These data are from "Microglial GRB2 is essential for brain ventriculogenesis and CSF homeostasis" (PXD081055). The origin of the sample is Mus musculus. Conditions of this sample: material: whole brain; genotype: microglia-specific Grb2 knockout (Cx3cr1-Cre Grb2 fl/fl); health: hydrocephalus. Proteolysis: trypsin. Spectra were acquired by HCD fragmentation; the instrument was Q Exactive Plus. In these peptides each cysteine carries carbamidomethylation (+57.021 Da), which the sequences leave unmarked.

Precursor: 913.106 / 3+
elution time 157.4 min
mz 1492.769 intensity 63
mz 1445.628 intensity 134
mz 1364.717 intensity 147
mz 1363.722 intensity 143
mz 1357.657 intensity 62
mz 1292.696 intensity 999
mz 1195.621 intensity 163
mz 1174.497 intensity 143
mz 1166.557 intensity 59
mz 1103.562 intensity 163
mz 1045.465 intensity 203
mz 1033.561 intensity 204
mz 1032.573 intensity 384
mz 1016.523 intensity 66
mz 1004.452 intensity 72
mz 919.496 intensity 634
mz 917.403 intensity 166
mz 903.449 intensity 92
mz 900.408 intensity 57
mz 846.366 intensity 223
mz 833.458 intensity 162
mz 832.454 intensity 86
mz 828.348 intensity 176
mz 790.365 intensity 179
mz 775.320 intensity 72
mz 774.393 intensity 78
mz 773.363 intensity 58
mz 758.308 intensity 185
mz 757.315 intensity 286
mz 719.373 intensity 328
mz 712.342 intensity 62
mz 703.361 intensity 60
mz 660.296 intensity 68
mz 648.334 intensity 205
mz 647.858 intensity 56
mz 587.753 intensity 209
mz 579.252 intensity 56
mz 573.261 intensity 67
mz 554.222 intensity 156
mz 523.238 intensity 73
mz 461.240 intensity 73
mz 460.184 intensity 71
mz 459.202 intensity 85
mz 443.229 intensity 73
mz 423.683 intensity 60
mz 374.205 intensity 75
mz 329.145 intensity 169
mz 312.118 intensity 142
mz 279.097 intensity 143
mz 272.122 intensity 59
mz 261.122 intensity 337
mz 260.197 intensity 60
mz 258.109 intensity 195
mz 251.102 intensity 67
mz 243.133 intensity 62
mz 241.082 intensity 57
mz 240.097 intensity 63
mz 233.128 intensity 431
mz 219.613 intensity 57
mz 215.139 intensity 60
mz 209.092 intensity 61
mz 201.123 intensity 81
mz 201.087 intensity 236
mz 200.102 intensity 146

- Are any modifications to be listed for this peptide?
  No.

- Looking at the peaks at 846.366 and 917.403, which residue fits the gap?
  The spacing of 71.037 matches alanine (A), whose residue mass is 71.037.

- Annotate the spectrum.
  - y2, 260.20
- y5, 648.33
- y6, 719.37
- y7, 832.45
- y8, 919.50
- y9, 1032.57
- y10, 1195.62
- y11, 1292.70
- y12, 1363.72
- y13, 1492.77
- b7, 775.32
- b8, 846.37
- b9, 917.40
- b10, 1045.47
- b11, 1174.50
- b14, 1445.63
- b2-H2O, 209.09
- b7-H2O, 757.32
- b7-NH3, 758.31
- b8-H2O, 828.35
- internal AQ, 200.10
- internal EA, 201.09
- internal IS, 201.12
- internal PY-CO, 233.13
- internal QE-H2O, 240.10
- internal QE, 258.11
- internal PY, 261.12
- internal AEA, 272.12
- internal AQE, 329.15
- internal PYI, 374.21
- internal IACD, 460.18
- internal PYIS, 461.24
- y12 M+1, 1364.72

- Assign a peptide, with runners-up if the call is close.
  EPESFNAAAQEAEAPYISIACDLIK, probability 0.98